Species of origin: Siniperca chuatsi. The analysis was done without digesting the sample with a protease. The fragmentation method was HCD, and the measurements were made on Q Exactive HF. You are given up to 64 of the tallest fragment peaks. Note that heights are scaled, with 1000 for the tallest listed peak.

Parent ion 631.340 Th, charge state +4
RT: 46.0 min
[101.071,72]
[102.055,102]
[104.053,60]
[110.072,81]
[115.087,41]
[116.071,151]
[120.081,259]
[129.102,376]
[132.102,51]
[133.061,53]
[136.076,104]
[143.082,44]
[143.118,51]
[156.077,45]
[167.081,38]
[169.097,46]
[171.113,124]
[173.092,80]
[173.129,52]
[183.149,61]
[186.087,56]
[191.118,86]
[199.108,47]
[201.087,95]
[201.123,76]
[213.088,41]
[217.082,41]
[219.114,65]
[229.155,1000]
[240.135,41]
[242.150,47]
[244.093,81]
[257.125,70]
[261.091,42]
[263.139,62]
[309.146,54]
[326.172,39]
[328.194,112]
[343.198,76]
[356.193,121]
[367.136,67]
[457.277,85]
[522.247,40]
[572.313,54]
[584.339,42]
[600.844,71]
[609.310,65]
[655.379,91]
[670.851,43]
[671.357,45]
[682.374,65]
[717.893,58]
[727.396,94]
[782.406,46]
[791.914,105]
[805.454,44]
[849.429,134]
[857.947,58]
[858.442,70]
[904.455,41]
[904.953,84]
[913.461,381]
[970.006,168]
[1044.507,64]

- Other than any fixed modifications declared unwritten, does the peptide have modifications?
  The answer is no.

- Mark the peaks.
  y1 +L	132.10
y2 +P	229.16
y3 +N	343.20
y6 +VAA	584.34
b2 2+ +KK	129.10
b4 +AE	457.28
b6 +PT	655.38
b6 2+	328.19
b13 2+	670.85
b14 2+ +L	727.40
b15 2+ +E	791.91
b16 2+ +D	849.43
b17 2+ +Q	913.46
b17 3+	609.31
b18 2+ +I	970.01
y3-NH3	326.17
b17-H2O 2+	904.46
b17-NH3 2+	904.95
internal-AA-CO	115.09
internal-AA	143.08
internal-VA-CO	143.12
internal-VA	171.11
internal-AE-CO	173.09
internal-SL-CO	173.13
internal-QG	186.09
internal-PT	199.11
internal-AE	201.09
internal-SL	201.12
internal-QI	242.15
internal-DQ	244.09
internal-AAN	257.13
internal-VAAN	356.19
immonium Q	101.07
immonium E	102.06
immonium M	104.05
b13 2+ isotope	671.36

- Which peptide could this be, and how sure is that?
  KKAEPTPGKMQGSLEDQIVAANPL 99%

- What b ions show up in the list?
  b2, b4, b6, b13, b14, b15, b16, b17 and b18.